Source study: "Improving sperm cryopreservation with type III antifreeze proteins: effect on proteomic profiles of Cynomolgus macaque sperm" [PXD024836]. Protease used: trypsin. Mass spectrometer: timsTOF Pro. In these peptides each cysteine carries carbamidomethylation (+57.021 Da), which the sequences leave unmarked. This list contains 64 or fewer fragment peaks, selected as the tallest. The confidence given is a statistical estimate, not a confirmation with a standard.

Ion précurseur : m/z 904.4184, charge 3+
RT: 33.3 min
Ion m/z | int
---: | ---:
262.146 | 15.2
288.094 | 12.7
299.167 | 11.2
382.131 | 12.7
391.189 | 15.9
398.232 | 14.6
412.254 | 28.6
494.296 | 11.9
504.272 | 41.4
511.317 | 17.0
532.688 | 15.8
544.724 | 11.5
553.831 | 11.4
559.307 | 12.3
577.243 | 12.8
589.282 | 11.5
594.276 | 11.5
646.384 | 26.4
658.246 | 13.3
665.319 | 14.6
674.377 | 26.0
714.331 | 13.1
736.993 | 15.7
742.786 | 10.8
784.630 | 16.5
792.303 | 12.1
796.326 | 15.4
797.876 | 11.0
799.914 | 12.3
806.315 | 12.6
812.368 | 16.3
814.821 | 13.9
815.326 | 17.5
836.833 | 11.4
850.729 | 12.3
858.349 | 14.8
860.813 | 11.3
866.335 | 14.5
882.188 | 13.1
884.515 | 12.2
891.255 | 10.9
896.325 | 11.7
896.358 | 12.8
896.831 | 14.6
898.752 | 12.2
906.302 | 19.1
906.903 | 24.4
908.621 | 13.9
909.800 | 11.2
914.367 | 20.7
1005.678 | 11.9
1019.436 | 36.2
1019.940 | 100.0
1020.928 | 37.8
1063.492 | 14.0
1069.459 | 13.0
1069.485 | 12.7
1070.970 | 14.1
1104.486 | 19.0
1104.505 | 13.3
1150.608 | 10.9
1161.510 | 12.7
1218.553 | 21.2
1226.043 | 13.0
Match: YLNLAVPIHSCEVQPTHCSQDSR (confidence 60%) or something unlisted (confidence 40%)
Precursor neutral mass: 2710.233 Da
Peak labels: {"y2": 262.146, "b3": 391.189, "b4": 504.272, "a6": 646.384, "b6": 674.377, "y21³⁺": 812.368, "y14-H2O²⁺": 836.833, "b8": 884.515, "precursor-NH3³⁺": 898.752, "y15²⁺": 914.367, "y17²⁺": 1019.436, "y19²⁺": 1104.505}